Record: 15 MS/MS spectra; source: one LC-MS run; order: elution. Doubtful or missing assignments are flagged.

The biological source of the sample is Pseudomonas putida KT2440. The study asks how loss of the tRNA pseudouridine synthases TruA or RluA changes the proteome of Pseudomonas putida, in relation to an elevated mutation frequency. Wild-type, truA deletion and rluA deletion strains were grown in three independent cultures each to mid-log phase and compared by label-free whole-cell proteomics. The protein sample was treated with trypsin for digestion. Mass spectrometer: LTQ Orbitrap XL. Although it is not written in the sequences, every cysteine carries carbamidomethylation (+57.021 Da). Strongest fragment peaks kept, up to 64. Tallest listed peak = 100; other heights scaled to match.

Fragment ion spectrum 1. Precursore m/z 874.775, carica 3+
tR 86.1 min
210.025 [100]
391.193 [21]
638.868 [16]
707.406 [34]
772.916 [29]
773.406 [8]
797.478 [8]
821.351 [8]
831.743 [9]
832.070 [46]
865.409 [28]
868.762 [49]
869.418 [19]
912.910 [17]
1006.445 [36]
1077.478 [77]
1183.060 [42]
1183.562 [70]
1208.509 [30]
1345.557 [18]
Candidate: KKDQALIAISHAHMAGGAVSEDSER picked at isotope +1 [90%]
Fragment assignments:
391.193 → y3+
638.868 → b12++
707.406 → b13++
772.916 → b14++
797.478 → b7+
821.351 → y7+
831.743 → y24+++
832.070 → y24+++ isotope
868.762 → parent-NH3+++
912.910 → y18++
1006.445 → y10+
1077.478 → y11+
1183.060 → y23++
1183.562 → y23++ isotope
1208.509 → y12+
1345.557 → y13+

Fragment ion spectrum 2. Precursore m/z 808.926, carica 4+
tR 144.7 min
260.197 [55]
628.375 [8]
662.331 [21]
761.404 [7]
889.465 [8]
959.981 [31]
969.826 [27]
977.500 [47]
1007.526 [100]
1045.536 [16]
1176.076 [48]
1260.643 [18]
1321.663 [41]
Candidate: PIINSQVKPFNATAYHKGEFVQVSEADLK picked at isotope +2 [85%]
Fragment assignments:
260.197 → y2+
662.331 → y6+
761.404 → y7+
889.465 → y8+
969.826 → y26+++
1007.526 → y27+++
1176.076 → y21++
1321.663 → y12+

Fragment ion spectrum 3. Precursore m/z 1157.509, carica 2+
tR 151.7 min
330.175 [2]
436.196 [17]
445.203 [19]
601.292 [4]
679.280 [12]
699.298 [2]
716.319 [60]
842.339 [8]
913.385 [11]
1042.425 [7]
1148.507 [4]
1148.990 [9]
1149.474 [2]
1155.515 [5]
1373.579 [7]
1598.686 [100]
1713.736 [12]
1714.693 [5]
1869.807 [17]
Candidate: SKNN[+0.9840]GVDPQSMIEAYGADTCR [95%]
Fragment assignments:
330.175 → b3+
436.196 → y3+
445.203 → b4+
601.292 → b6+
679.280 → y6+
699.298 → b7-NH3+
716.319 → b7+
842.339 → y7+
913.385 → y8+
1042.425 → y9+
1148.507 → parent-H2O++
1148.990 → parent-NH3++
1155.515 → y10+
1373.579 → y12+
1598.686 → y14+
1869.807 → y17+

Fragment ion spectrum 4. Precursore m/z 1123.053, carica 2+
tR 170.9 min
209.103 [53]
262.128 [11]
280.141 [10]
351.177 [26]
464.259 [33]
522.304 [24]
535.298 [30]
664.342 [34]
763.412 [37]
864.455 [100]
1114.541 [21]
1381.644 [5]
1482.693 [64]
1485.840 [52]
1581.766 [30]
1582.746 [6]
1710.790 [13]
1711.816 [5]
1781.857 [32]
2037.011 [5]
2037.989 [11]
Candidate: HAAALAEVGFNANN[+0.9840]GIGDLYAR [90%]
Fragment assignments:
209.103 → b2+
262.128 → b3-H2O+
280.141 → b3+
351.177 → b4+
464.259 → b5+
522.304 → y4+
535.298 → b6+
664.342 → b7+
763.412 → b8+
864.455 → y8+
1114.541 → parent-NH3++
1381.644 → b14+
1482.693 → y14+
1581.766 → y15+
1710.790 → y16+
1781.857 → y17+
2037.011 → y20+

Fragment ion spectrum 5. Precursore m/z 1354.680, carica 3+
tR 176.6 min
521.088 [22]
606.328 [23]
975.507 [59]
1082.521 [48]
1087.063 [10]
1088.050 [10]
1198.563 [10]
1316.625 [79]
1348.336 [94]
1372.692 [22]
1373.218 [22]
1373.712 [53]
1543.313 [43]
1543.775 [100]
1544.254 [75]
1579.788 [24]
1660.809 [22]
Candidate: KLLEEQYAPSLVVGHHADGGAPVVFEPHPTYDNLFGR picked at isotope +2 [60%]
Fragment assignments:
606.328 → y5+
975.507 → b8+
1082.521 → y9+
1198.563 → y22++
1316.625 → y11+
1348.336 → parent-NH3+++
1372.692 → b26++
1579.788 → b30-H2O++

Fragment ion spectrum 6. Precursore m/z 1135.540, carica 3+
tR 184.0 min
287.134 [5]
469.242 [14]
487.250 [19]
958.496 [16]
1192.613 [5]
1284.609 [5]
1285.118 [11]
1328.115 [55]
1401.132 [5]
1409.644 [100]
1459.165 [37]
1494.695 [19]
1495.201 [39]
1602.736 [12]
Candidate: SLSQAVYSTENNGHFGLNYEAYTHFTSPIR picked at isotope +1 [55%]
Fragment assignments:
287.134 → int(SQA)
469.242 → b5-H2O+
487.250 → b5+
958.496 → y8+
1192.613 → y10+
1284.609 → y22++
1285.118 → y22++ isotope
1328.115 → y23++
1401.132 → y24-NH3++
1409.644 → y24++
1459.165 → y25++
1494.695 → y26++
1495.201 → y26++ isotope

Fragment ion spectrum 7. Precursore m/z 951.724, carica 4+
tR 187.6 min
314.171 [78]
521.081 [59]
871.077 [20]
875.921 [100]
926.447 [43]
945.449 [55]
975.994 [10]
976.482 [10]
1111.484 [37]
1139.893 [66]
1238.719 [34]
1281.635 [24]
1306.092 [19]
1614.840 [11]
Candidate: AELAPVEADRTVDLGGAWVTPGLIDCHTHAVFGGNR picked at isotope +2 [40%]; alternatively AELAPVDADRTVDLGGAWITPGLIDCHTHAVFGGNR picked at isotope +2 [20%]
The fragments do not clearly separate these candidates.
Fragment assignments (top candidate):
314.171 → b3+
875.921 → y16++
926.447 → b18++
975.994 → b19++
1139.893 → y32+++

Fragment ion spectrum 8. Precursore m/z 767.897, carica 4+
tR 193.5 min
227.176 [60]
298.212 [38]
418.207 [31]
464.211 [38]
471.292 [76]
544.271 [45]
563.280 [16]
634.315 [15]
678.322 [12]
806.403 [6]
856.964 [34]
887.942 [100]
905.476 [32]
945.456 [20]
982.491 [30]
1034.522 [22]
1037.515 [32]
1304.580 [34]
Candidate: KQATDPGHVSTTMPGNIVDVLVKEGDMVK picked at isotope +2 [30%]; alternatively KQASEPGHISTSMPGNIVDVLVKEGDMVK picked at isotope +2 [30%]
The fragments do not clearly separate these candidates.
Fragment assignments (top candidate):
418.207 → b8++
544.271 → b5+
806.403 → y7+
856.964 → y16++
905.476 → y8+

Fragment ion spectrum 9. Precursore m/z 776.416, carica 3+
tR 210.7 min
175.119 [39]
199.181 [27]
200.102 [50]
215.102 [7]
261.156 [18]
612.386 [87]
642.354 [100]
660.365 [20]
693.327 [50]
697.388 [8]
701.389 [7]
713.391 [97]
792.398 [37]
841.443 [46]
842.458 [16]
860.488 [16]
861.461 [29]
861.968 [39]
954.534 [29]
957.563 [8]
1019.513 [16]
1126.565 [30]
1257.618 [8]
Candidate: DVLNAAEKEGVM[+15.9949]VLQAGPDVVR picked at isotope +1 [90%]
Fragment assignments:
175.119 → y1+
200.102 → int(QA)
215.102 → b2+
642.354 → y6+
713.391 → y7+
841.443 → b8+
954.534 → y9+
1126.565 → b11+

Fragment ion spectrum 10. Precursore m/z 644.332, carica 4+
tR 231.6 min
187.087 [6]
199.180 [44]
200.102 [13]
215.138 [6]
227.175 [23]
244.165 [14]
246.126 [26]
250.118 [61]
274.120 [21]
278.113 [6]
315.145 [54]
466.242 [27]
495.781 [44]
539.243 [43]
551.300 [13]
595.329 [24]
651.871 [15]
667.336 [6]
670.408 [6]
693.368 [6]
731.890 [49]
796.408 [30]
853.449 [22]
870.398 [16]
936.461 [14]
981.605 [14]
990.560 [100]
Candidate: AGWINAEQLECLAQPLLKN[+0.9840]GYGK [85%]
Fragment assignments:
199.180 → int(LL-CO)
200.102 → int(AQ)
227.175 → int(LL)
246.126 → int(CL-CO)
274.120 → int(CL)
278.113 → int(GYG)
315.145 → b3+
495.781 → y9++
539.243 → y5+
551.300 → y10-NH3++
595.329 → y11++
651.871 → y12++
667.336 → y6+
731.890 → y13++
796.408 → y14++
870.398 → b8+
990.560 → y9+

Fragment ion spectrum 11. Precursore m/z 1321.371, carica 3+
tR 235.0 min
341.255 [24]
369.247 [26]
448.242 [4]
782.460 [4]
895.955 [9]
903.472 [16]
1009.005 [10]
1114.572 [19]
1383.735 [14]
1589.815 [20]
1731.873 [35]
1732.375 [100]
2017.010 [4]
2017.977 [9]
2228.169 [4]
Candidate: LAALKPGMPWEPGVALTPLPEPGKVDYLDGLVADATEK picked at isotope +3 [60%]
Fragment assignments:
341.255 → a4+
369.247 → b4+
448.242 → y4+
782.460 → b8+
895.955 → y17++
903.472 → y9+
1009.005 → y19++
1114.572 → y11-NH3+
1731.873 → y33++
1732.375 → y33++ isotope
2017.010 → y19+

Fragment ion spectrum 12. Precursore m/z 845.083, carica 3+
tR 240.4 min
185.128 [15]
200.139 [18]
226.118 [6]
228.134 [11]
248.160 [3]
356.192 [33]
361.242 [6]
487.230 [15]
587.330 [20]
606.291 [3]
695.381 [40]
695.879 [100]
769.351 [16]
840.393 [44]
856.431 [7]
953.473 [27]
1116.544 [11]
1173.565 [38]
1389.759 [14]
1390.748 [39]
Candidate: NLQM[+15.9949]PQQAGFNLGYIAYNVMDK picked at isotope +2 [85%]
Fragment assignments:
185.128 → int(IA)
200.139 → a2+
226.118 → int(PQ)
228.134 → b2+
356.192 → b3+
606.291 → y5+
769.351 → y6+
840.393 → y7+
953.473 → y8+
1116.544 → y9+
1173.565 → y10+

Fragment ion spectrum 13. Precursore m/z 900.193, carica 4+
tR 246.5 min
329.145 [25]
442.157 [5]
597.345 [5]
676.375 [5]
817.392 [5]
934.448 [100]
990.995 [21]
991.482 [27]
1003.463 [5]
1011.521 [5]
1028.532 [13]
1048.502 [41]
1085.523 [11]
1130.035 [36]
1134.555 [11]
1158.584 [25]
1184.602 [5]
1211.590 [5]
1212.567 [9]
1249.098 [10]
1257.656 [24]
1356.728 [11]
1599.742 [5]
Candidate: M[+15.9949]VIGPVIDEGFYYDIAYERPFTPEDMAAIEK picked at isotope +2 [60%]
Fragment assignments:
442.157 → int(YYD)
817.392 → y14++
934.448 → y16++
990.995 → y17++
1003.463 → y9+
1048.502 → y18++
1130.035 → y19++
1211.590 → y20++

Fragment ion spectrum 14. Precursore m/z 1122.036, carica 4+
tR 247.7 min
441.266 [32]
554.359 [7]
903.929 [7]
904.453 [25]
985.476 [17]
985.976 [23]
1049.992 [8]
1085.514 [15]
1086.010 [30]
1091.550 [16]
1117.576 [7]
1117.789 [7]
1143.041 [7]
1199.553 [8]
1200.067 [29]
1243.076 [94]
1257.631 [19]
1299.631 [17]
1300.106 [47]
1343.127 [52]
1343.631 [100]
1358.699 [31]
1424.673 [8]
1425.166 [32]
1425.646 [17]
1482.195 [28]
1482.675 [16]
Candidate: LIVDLMYEGGIANMNYSISNNAEYGEYVTGPEVINEESRK picked at isotope +3 [80%]
Fragment assignments:
441.266 → b4+
554.359 → b5+
985.476 → y17++
985.976 → y17++ isotope
1049.992 → y18++
1085.514 → y19++
1086.010 → y19++ isotope
1091.550 → b10+
1199.553 → y21++
1243.076 → y22++
1257.631 → y11+
1299.631 → y23++
1343.127 → y24++
1343.631 → y24++ isotope
1358.699 → y12+
1424.673 → y25++
1425.166 → y25++ isotope

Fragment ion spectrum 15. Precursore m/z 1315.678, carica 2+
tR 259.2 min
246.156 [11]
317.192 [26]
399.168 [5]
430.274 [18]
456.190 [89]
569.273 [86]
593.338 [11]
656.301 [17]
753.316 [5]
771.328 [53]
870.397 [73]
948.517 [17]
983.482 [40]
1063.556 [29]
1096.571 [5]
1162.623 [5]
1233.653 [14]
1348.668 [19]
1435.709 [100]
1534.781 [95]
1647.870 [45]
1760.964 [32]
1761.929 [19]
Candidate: LN[-17.0265]GMGLSDVLIVSDAVDQNLYLAAR [70%]
Fragment assignments:
246.156 → y2+
317.192 → y3+
399.168 → b4+
430.274 → y4+
456.190 → b5+
569.273 → b6+
593.338 → y5+
656.301 → b7+
753.316 → b8-H2O+
771.328 → b8+
870.397 → b9+
948.517 → y8+
983.482 → b10+
1063.556 → y9+
1096.571 → b11+
1162.623 → y10+
1233.653 → y11+
1348.668 → y12+
1435.709 → y13+
1534.781 → y14+
1647.870 → y15+
1760.964 → y16+